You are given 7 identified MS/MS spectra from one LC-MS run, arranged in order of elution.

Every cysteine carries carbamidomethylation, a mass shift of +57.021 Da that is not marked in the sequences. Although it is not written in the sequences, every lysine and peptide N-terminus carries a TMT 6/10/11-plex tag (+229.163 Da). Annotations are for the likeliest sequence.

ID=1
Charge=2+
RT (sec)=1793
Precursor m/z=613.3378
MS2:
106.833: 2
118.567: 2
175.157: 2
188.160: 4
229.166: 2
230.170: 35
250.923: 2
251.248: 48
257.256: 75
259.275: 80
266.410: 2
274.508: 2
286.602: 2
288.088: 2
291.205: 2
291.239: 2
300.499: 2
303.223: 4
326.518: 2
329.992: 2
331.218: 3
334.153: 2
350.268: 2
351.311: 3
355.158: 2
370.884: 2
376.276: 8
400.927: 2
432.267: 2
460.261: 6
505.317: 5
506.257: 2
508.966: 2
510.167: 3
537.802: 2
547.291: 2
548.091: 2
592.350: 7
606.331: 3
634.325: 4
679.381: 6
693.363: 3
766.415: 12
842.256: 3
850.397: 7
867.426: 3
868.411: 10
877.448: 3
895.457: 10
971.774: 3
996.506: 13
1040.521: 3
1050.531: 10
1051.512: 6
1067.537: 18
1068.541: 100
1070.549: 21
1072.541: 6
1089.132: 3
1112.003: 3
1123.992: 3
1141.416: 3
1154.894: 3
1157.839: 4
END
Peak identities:
  230.170 whole tag
  303.223 a1
  331.218 b1
  376.276 y1
  432.267 a2
  460.261 b2
  505.317 y2
  547.291 b3
  592.350 y3
  606.331 a4
  634.325 b4
  679.381 y4
  766.415 y5
  850.397 b6
  877.448 y6-H2O
  895.457 y6
Plausible peptides:
- TESSSEK [90%]

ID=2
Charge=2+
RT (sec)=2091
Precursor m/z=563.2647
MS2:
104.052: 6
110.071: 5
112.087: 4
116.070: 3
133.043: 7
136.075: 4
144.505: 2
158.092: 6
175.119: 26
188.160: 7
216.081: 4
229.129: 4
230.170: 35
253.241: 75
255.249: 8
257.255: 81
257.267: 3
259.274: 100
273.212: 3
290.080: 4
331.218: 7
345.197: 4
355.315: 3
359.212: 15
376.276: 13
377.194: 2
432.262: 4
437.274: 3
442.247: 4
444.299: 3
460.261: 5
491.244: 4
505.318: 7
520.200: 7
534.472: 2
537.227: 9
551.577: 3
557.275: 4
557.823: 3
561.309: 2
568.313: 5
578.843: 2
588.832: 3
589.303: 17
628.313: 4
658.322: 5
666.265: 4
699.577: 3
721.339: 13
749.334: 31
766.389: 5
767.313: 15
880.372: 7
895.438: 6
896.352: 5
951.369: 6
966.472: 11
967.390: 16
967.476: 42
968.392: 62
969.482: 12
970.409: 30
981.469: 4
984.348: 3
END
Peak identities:
  104.052 imm(M)
  112.087 imm(R-NH3)
  133.043 imm(C(cam))
  158.092 y1-NH3
  175.119 y1
  229.129 y2-NH3
  230.170 whole tag
  331.218 a1
  359.212 b1
  377.194 y3
  432.262 a2
  442.247 b2-H2O
  460.261 b2
  520.200 y4-NH3
  537.227 y4
  561.309 a3
  589.303 b3
  666.265 y5
  721.339 a4
  749.334 b4
  767.313 y6
  880.372 b5
Plausible peptides:
- ETECMAR [99%]

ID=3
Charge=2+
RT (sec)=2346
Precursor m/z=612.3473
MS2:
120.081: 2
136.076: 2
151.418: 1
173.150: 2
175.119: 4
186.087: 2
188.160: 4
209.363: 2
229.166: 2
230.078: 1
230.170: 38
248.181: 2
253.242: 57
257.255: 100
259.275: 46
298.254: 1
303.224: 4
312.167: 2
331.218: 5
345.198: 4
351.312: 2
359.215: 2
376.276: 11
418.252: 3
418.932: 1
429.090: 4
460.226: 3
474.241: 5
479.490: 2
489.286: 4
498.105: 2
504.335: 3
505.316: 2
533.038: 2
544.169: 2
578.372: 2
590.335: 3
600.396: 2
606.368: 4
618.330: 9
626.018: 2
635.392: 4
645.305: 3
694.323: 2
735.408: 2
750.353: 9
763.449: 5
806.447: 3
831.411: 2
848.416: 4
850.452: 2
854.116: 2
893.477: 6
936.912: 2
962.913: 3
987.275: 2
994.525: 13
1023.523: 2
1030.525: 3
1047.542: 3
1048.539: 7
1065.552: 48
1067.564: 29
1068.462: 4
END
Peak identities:
  230.170 whole tag
  303.224 a1
  331.218 b1
  376.276 y1
  418.252 b2
  489.286 b3
  505.316 y2
  590.335 a4
  606.368 y3
  618.330 b4
  735.408 y4
  806.447 y5
  848.416 b6
  893.477 y6
Plausible peptides:
- TSAETEK [90%]

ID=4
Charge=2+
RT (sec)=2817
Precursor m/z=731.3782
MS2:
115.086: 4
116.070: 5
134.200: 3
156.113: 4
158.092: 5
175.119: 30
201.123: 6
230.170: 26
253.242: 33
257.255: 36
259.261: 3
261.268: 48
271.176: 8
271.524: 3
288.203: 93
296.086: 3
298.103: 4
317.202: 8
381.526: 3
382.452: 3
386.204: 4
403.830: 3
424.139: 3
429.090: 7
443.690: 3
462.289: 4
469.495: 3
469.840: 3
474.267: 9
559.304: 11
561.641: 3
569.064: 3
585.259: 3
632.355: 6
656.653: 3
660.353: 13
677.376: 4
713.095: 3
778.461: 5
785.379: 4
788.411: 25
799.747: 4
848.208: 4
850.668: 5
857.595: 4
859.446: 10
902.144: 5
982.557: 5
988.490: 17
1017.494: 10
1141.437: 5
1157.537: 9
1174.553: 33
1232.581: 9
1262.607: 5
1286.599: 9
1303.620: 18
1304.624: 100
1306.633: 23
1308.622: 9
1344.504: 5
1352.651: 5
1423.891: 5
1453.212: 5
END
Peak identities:
  158.092 y1-NH3
  175.119 y1
  230.170 whole tag
  271.176 y2-NH3
  288.203 y2
  317.202 b1
  386.204 y3-NH3
  474.267 y4
  559.304 b3
  632.355 a4
  660.353 b4
  785.379 y7-NH3
  788.411 b5
  859.446 b6
  988.490 b7
  1017.494 y9
  1157.537 b9-NH3
  1174.553 b9
Plausible peptides:
- SQNTQAEADLR [99%]

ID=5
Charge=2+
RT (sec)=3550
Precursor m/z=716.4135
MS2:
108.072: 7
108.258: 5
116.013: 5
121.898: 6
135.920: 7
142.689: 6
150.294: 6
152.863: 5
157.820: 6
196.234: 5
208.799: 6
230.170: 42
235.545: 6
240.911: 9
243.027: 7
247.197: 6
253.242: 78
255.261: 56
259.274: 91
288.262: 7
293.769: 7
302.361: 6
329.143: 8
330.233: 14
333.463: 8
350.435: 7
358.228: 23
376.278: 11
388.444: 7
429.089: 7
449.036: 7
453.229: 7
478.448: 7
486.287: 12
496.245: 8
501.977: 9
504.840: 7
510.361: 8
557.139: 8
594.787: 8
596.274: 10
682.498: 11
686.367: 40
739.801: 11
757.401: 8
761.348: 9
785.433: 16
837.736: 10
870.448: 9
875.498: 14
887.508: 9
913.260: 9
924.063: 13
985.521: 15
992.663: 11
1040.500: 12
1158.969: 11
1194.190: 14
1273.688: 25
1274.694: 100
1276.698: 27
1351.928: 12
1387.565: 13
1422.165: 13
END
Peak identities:
  230.170 whole tag
  330.233 a1
  358.228 b1
  376.278 y1
  486.287 b2
  686.367 b4
  785.433 b5
  875.498 y6
  985.521 b7
Plausible peptides:
- QQAEVEAAK [90%]

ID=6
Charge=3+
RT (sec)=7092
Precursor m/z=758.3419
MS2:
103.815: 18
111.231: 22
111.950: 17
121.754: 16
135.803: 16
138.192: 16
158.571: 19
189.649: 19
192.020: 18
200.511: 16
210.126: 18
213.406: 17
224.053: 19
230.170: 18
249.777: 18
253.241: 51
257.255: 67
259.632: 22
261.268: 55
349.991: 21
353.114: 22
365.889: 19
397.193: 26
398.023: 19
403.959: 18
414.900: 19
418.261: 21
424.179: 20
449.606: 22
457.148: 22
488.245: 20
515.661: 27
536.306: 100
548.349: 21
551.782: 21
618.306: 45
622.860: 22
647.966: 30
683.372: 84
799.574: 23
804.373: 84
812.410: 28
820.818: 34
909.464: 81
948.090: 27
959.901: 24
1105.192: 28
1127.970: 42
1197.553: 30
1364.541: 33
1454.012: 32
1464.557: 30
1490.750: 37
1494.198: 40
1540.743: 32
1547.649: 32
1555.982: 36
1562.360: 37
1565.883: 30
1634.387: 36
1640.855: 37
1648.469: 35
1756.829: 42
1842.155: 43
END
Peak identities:
  230.170 whole tag
  536.306 y2
  618.306 b3
  683.372 y3
  804.373 b5
  812.410 y4
  909.464 y5
  1364.541 b10
Plausible peptides:
- IDCADNSDEDPEFCK [90%]

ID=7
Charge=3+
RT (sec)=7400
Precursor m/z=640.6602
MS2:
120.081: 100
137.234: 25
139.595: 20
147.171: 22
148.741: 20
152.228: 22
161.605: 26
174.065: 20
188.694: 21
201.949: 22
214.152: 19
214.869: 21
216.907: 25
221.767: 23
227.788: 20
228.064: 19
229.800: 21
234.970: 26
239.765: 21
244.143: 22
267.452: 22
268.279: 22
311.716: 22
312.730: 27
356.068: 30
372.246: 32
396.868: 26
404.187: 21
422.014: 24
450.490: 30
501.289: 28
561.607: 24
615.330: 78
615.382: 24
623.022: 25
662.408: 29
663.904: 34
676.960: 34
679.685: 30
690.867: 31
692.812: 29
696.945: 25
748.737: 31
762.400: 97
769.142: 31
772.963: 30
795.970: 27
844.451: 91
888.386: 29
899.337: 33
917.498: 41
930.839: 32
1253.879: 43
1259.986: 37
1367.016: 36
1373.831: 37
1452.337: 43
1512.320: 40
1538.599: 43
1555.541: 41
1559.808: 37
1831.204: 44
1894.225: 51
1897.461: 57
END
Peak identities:
  120.081 imm(F)
  372.246 b2
  501.289 b3
  615.330 b4
  615.382 y5
  762.400 b5
  844.451 y7
Plausible peptides:
- AAENFNAENDVEVLR [90%]

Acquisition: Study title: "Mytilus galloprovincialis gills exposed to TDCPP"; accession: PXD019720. Sample origin: Mytilus galloprovincialis. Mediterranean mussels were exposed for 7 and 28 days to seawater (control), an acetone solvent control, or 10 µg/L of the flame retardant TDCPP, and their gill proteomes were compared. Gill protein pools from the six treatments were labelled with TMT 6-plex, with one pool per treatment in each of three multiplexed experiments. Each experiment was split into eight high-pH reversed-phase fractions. Sample details: run type: fraction series; material: gills; mixed conditions: control, solvent control (acetone) and TDCPP 10 µg/L at 7 and 28 days; extract: high pH reversed-phase peptide fraction; fraction: fraction 1. Enzyme: trypsin. Instrument used: LTQ Orbitrap Elite.